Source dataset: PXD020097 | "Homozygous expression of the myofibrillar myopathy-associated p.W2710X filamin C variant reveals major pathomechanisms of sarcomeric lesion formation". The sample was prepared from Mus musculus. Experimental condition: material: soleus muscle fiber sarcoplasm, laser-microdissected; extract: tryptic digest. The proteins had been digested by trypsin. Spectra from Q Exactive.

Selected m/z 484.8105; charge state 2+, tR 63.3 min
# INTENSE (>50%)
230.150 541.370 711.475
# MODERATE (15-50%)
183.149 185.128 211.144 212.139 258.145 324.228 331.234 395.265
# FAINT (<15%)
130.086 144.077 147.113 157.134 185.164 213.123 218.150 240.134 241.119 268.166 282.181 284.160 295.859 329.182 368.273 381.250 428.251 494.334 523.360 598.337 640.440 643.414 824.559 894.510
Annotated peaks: 147.113 (y1); 218.150 (y2); 331.234 (y3); 541.370 (y5); 640.440 (y6); 711.475 (y7); 824.559 (y8); 258.145 (b2); 329.182 (b3); 428.251 (b4); 130.086 (y1-NH3); 240.134 (b2-H2O); 230.150 (a2); 157.134 (LA-CO internal); 183.149 (PI-CO internal); 185.128 (LA internal); 211.144 (PI internal); 268.166 (AVP internal); 324.228 (PII internal); 381.250 (LAVP internal); 395.265 (PIIA internal)
Leading candidate: (+57.02)-SLAVPIIAK
Assignment confidence: highly likely
Mods: carbamidomethylation on the N-terminus
Chemical formula: C45H81N11O12
Calculated monoisotopic mass: 967.6066 Da
Explained intensity: 85%
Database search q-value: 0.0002
Measured neutral mass: 967.606 Da
Order not shown by the fragments: P5-I6